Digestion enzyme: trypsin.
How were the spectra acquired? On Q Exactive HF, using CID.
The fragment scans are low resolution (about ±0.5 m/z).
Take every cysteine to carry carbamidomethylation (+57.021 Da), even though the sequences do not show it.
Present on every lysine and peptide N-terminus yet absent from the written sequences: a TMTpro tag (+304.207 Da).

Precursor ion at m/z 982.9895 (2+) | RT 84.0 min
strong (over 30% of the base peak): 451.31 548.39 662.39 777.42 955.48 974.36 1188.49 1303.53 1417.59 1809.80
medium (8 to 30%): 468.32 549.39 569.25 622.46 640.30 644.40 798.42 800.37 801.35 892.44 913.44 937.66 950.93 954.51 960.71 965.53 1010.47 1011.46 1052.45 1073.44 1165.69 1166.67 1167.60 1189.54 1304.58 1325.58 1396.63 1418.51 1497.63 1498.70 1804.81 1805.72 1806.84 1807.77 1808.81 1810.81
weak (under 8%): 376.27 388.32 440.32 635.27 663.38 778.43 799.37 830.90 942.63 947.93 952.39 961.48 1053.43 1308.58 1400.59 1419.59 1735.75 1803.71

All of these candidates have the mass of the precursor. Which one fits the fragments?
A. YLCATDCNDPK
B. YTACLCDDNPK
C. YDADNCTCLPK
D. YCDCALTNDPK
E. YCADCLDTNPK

Select B (YTACLCDDNPK). Ion matches (b and y): 11 for A, 19 for B, 6 for C, 9 for D and 8 for E.

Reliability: 99%
Ions assigned: a1 at 440.32; y1 at 451.31; b1 at 468.32; y2 at 548.39; y2 M+1 at 549.39; b2 at 569.25; b3-H2O at 622.46; b3 at 640.30; y3-H2O at 644.40; y3 at 662.39; y4 at 777.42; y4 M+1 at 778.43; b4 at 800.37; b4 M+1 at 801.35; y5 at 892.44; b5 at 913.44; precursor-H2O++ at 974.36; y6 at 1052.45; y6 M+1 at 1053.43; b6 at 1073.44; y7 at 1165.69; y7 M+1 at 1166.67; b7 at 1188.49; b7 M+1 at 1189.54; b8 at 1303.53; b8 M+1 at 1304.58; y8-NH3 at 1308.58; y8 at 1325.58; y9 at 1396.63; b9-NH3 at 1400.59; b9 at 1417.59; b9 M+1 at 1418.51; y10 at 1497.63; y10 M+1 at 1498.70